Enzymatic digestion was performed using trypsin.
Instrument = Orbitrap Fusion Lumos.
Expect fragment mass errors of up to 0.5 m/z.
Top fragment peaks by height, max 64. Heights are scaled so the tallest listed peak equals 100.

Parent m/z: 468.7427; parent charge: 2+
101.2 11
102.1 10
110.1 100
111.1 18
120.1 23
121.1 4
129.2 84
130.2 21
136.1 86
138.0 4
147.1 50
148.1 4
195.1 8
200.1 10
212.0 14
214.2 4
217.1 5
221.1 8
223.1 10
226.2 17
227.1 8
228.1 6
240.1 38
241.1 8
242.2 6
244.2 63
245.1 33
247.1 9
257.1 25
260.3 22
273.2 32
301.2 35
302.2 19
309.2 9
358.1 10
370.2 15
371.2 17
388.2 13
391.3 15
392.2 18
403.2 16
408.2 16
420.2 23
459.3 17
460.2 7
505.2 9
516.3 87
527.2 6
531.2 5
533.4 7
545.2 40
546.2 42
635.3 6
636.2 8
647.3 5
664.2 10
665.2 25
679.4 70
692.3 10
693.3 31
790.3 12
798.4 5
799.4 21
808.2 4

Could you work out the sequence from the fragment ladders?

For precursor m/z 468.7427 and charge 2+: neutral mass 935.471 Da.

y ions in order from the C-terminus, measured from water plus a proton (19.018):
y1 147.1: +128.1 = K/Q
y2 244.2: +97.1 = P
y3 391.3: +147.1 = F
End of the y ladder to MH+: 545.2 = an unassigned stretch

b series from the N-terminal end, starting value H+ (1.007):
b2 257.1: +256.1 = perhaps K/Q + K/Q
b? 546.2: +289.1 = possibly C(+57.02) + E (order not shown)
b? 693.3: +147.1 = F
b? 790.3: +97.0 = P
What is left from the last b ion to MH+ less water: 128.2 = K/Q

Putting the steps together: <gap 256.1><gap 289.1>FP(K/Q). This is not a full sequence.

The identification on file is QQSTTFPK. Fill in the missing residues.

Gap 256.1 -> QQ (256.117)
Gap 289.1 -> STT (289.127)
Total: 935.471 Da calculated, 935.471 Da from the precursor.

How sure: secure, 98%
Fragment ions: 101.2 [a1]; 120.1 [Imm-F]; 129.2 [y1-H2O]; 147.1 [y1]; 226.2 [y2-H2O]; 240.1 [b2-NH3]; 244.2 [y2]; 257.1 [b2]; 391.3 [y3]; 546.2 [b5]; 693.3 [b6]; 790.3 [b7]